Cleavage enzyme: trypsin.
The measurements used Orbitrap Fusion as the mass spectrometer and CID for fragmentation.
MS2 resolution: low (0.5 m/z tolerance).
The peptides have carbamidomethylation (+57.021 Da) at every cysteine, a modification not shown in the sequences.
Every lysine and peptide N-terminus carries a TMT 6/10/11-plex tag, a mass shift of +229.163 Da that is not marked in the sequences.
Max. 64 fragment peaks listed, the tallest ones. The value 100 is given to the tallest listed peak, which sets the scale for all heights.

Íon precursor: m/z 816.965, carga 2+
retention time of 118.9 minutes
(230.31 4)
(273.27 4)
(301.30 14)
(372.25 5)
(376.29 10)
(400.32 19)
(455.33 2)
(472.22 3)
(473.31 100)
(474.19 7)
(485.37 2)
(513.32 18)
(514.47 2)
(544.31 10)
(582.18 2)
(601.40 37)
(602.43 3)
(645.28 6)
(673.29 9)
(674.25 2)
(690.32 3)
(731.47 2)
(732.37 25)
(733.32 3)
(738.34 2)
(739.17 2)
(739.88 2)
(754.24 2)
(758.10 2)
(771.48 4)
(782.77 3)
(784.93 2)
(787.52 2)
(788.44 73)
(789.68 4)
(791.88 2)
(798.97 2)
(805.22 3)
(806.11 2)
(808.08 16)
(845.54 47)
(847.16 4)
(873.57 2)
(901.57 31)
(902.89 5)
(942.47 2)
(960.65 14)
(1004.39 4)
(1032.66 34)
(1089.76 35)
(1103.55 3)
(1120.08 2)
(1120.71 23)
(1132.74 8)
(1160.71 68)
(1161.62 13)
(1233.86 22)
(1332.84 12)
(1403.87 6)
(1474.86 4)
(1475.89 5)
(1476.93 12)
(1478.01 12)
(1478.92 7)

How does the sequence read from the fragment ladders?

The precursor's neutral mass is 1631.915 Da, given m/z 816.965 and charge 2+.

The y series is read from the C-terminus and starts from water plus a proton (19.018):
y1 376.29: +357.27 = K(+229.16)
y2 473.31: +97.02 = P
y3 544.31: +71.00 = A
y4 601.40: +57.09 = G
y5 732.37: +130.97 = M
y6 845.54: +113.17 = L/I
y7 960.65: +115.11 = D
y8 1120.71: +160.06 = C(+57.02)
y9 1233.86: +113.15 = L/I
y10 1332.84: +98.98 = V
Gap from the last y ion to MH+: 300.08 = A with the terminal +229.16

b series from the N-terminal end, starting value H+ (1.007):
b1 301.30: +300.29 = A with the terminal +229.16
b2 400.32: +99.02 = V
b3 513.32: +113.00 = L/I
b4 673.29: +159.97 = C(+57.02)
b5 788.44: +115.15 = D
b6 901.57: +113.13 = L/I
b7 1032.66: +131.09 = M
b8 1089.76: +57.10 = G
b9 1160.71: +70.95 = A
From: last b ion; to: whole peptide (MH+ - H2O); difference: 454.20 = a gap that may be K(+229.16) + P (this step gives no order)

Record: peptide AVLCDLMGAPK, matched; mass 1631.914 Da, calculated. Telling L from I takes more than these masses.

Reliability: very high
Fragment annotation:
376.29  y1+
473.31  y2+
544.31  y3+
601.40  y4+
732.37  y5+
845.54  y6+
960.65  y7+
1120.71  y8+
1233.86  y9+
1332.84  y10+
301.30  b1+
400.32  b2+
513.32  b3+
673.29  b4+
788.44  b5+
901.57  b6+
1032.66  b7+
1089.76  b8+
1160.71  b9+
1103.55  y8-NH3+
273.27  a1+
372.25  a2+
485.37  a3+
645.28  a4+
1132.74  a9+
808.08  parent-H2O++
474.19  y2+ iso1
514.47  b3+ iso1
602.43  y4+ iso1
674.25  b4+ iso1
733.32  y5+ iso1
1161.62  b9+ iso1